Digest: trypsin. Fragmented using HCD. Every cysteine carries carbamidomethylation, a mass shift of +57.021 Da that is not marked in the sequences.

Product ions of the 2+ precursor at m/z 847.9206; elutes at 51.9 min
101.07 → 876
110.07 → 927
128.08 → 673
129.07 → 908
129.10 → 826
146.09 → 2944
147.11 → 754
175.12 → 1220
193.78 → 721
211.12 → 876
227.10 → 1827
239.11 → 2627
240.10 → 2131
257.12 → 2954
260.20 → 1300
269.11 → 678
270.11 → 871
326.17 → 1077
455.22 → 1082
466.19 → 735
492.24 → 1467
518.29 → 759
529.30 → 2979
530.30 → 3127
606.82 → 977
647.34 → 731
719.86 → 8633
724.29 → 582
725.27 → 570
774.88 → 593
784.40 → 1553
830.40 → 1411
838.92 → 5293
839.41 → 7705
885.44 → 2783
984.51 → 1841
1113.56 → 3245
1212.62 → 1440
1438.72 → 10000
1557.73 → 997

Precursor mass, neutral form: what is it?
1693.827 Da, from (m/z − 1.00728) × 2.

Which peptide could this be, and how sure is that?
1) QQPEVEVTHETLQ(deam)R, 0.99

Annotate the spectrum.
1438.72: y12 | 719.86: y12(2+) | 839.41: parent-17(2+) | 838.92: parent-18(2+) | 1113.56: y9 | 257.12: b2 | 885.44: y7 | 239.11: b2-18 | 240.10: b2-17 | 984.51: y8 | 227.10: int PE | 784.40: y6 | 1212.62: y10 | 175.12: y1 | 455.22: int PEVE | 326.17: int PEV | 606.82: y10(2+) | 110.07: imm. H | 101.07: a1 | 518.29: y4 | 466.19: b4-17 | 647.34: y5 | 774.88: y13-18(2+)